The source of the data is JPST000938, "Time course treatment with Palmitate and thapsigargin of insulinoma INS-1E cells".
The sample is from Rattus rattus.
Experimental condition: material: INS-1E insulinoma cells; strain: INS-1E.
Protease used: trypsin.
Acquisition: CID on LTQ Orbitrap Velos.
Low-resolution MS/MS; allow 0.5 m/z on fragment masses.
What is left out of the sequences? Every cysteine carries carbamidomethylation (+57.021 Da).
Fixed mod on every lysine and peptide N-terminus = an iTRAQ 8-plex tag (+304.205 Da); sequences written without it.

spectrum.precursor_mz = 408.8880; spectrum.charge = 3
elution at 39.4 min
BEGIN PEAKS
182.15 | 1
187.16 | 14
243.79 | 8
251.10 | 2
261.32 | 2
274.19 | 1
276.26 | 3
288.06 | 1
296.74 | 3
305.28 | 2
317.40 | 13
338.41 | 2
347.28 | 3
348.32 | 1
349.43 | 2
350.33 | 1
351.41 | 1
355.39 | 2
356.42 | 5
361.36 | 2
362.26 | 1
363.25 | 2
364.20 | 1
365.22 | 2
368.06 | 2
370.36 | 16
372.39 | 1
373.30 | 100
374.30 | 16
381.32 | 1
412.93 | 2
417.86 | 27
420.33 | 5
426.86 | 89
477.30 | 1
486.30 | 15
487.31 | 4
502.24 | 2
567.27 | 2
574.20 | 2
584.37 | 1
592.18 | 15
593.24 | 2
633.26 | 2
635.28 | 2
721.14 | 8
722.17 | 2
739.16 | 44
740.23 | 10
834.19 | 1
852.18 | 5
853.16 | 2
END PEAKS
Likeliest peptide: N[+0.9840]GDFLPTR
Probability correct: 0.99
Cleavages seen: 5 of 7; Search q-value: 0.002; Source protein: 26S proteasome non-ATPase regulatory subunit 4 (Psmd4, A6K2U1); Residues: 18-25; Observed mass: 1223.642 Da; Order not fixed by the main ion series: G2-D3, T7-R8
Peak identities: 276.26 y2 | 373.30 y3 | 187.16 y3 2+ | 486.30 y4 | 243.79 y4 2+ | 317.40 y5 2+ | 420.33 b1 | 592.18 b3 | 739.16 b4 | 370.36 b4 2+ | 426.86 b5 2+ | 361.36 b4-H2O 2+ | 417.86 b5-H2O 2+ | 374.30 y3 iso1 | 487.31 y4 iso1 | 593.24 b3 iso1 | 740.23 b4 iso1